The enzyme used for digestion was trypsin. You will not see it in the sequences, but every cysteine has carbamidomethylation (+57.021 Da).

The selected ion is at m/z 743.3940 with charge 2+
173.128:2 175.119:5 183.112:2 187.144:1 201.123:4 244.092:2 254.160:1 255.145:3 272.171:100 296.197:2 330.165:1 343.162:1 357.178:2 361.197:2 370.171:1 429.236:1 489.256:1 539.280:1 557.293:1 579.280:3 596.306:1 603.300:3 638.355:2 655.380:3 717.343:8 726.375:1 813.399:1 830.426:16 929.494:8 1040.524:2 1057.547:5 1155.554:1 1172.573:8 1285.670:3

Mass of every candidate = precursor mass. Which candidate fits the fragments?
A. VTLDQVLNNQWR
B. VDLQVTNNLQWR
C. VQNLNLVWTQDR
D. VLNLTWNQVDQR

Option: A; peptide: VTLDQVLNNQWR. Ion types: b and y; matched: 13 for A, 4 for B, 1 for C and 1 for D.

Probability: 0.99
Ion assignments: 173.128 a2+, 175.119 y1+, 183.112 b2-H2O+, 201.123 b2+, 296.197 b3-H2O+, 330.165 int(TLD), 343.162 int(DQV), 357.178 int(LDQ), 361.197 y2+, 429.236 b4+, 489.256 y3+, 539.280 b5-H2O+, 557.293 b5+, 603.300 y4+, 638.355 b6-H2O+, 717.343 y5+, 813.399 y6-NH3+, 830.426 y6+, 929.494 y7+, 1040.524 y8-NH3+, 1057.547 y8+, 1155.554 y9-NH3+, 1172.573 y9+, 1285.670 y10+